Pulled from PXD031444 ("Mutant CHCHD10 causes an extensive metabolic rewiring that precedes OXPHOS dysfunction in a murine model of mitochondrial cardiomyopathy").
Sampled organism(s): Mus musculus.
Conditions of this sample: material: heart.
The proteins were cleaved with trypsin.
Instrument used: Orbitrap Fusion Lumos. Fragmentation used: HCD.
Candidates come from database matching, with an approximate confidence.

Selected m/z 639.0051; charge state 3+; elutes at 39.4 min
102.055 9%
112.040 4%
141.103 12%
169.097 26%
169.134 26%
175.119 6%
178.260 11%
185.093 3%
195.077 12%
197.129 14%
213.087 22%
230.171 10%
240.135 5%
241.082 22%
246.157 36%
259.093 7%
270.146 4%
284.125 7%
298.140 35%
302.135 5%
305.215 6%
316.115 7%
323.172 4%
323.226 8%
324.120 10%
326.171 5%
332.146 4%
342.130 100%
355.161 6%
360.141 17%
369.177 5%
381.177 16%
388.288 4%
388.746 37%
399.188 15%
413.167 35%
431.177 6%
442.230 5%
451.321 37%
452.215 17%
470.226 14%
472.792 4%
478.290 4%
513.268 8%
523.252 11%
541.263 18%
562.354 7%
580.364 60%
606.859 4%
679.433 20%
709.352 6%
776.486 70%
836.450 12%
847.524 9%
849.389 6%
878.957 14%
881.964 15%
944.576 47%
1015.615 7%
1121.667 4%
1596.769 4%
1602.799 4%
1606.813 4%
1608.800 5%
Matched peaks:
451.32 y1 +K(tmtpro)
580.36 y2 +E
679.43 y3 +V
776.49 y4 +P
388.75 y4^2
847.52 y5 +A
944.58 y6 +P
472.79 y6^2
1015.62 y7 +A
259.09 b2 +(ac)-SE
360.14 b3 +T
431.18 b4 +A
562.35 y2-18
241.08 b2-18
342.13 b3-18
413.17 b4-18
102.06 a1
332.15 a3
141.10 int(AP-28)
169.10 int(AP)
169.13 int(PV-28)
197.13 int(PV)
240.14 int(APA)
270.15 int(TAP)
284.13 int(ETA-18)
298.14 int(PAE)
302.14 int(ETA)
326.17 int(PVE)
369.18 int(APAE)
399.19 int(ETAP)
470.23 int(PAETA)
541.26 int(PAETAA)
305.22 tag ion
Hits:
- (ac)-SETAPAETAAPAPVEK(tmtpro) 0.99
Molecular formula: C77[13C]7H136N18[15N]2O30
Explained intensity: 71%
Backbone bonds with an ion: 10 of 15